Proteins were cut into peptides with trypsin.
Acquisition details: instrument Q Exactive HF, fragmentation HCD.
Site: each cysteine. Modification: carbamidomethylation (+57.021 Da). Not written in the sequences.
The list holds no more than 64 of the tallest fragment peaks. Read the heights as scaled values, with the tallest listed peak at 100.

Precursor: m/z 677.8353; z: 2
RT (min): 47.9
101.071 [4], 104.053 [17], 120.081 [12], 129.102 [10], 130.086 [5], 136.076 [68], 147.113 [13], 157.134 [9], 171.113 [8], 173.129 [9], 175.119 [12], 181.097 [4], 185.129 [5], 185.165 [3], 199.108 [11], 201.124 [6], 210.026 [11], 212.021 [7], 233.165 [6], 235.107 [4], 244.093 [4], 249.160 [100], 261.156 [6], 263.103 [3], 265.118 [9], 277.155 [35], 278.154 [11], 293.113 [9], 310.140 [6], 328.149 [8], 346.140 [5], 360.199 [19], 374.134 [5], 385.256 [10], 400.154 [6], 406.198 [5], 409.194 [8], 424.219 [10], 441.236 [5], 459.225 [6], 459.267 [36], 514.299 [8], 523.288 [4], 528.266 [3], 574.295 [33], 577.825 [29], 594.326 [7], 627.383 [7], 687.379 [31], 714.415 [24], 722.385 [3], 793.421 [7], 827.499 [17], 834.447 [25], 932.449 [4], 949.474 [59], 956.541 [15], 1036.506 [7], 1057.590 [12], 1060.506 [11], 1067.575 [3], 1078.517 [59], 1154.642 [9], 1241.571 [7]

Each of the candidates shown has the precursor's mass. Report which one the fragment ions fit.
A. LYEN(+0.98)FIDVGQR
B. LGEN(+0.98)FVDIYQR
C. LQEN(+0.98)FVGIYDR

A = LYEN(+0.98)FIDVGQR. Matched ions (b and y): 11 for A, 5 for B and 3 for C.

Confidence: very strong
Fragment assignments:
m/z 101.071: Imm-Q
m/z 120.081: Imm-F
m/z 136.076: Imm-Y
m/z 175.119: y1+
m/z 235.107: N(+0.98)F-CO internal
m/z 249.160: a2+
m/z 263.103: N(+0.98)F internal
m/z 265.118: YE-CO internal
m/z 277.155: b2+
m/z 293.113: YE internal
m/z 360.199: y3+
m/z 406.198: b3+
m/z 459.267: y4+
m/z 574.295: y5+
m/z 687.379: y6+
m/z 834.447: y7+
m/z 932.449: y8-NH3+
m/z 949.474: y8+
m/z 1060.506: y9-H2O+
m/z 1078.517: y9+
m/z 1241.571: y10+